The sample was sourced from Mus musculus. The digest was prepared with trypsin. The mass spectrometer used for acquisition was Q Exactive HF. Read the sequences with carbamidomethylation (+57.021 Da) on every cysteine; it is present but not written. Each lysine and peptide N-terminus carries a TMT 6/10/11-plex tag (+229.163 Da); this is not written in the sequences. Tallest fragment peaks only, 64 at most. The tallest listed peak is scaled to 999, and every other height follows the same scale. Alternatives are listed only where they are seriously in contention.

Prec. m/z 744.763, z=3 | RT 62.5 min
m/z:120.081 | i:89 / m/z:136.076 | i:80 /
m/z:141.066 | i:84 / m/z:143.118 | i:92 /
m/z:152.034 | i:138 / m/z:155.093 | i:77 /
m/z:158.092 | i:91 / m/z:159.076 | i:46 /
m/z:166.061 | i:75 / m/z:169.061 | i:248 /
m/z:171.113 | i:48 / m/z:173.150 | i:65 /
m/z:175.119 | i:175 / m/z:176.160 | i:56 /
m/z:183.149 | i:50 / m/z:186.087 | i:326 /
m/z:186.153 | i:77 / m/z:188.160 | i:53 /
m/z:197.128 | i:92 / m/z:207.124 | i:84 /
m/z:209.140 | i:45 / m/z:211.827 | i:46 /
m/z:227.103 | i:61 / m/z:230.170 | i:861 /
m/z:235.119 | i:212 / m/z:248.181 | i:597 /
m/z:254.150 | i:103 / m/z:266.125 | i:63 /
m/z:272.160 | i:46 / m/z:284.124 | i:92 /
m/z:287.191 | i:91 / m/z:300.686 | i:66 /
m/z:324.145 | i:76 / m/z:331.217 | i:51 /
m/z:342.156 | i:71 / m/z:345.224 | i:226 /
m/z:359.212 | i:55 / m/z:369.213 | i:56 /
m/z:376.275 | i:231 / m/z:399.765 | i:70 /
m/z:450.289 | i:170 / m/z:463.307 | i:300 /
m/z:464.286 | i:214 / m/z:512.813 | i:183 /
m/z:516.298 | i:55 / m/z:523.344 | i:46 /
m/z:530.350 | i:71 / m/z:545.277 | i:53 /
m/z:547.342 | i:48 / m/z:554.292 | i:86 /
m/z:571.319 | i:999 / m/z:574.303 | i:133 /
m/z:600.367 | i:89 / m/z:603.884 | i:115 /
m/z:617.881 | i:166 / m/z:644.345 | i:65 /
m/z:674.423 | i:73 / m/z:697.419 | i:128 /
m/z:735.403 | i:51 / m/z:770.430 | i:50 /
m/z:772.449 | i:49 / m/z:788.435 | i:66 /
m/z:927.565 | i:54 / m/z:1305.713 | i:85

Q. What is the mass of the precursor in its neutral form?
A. 2231.267 Da, obtained as 3 × (m/z − 1.00728).

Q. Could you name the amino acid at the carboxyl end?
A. The residue is arginine (R).

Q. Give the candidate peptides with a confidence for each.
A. GPGKEPPLLAQDPEGIR 0.99

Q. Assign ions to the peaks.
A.
- 175.119: y_1
- 345.224: y_3
- 571.319: y_5
- 1305.713: y_12
- 287.191: b_1
- 399.765: b_4^2+
- 927.565: b_5
- 464.286: b_5^2+
- 512.813: b_6^2+
- 617.881: b_8^2+
- 674.423: b_9^2+
- 158.092: y_1-17
- 554.292: y_5-17
- 284.124: int. PEG
- 230.170: intact tag

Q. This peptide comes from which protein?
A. Apolipoprotein A-V (Apoa5, Q8C7G5), residues 72 to 88.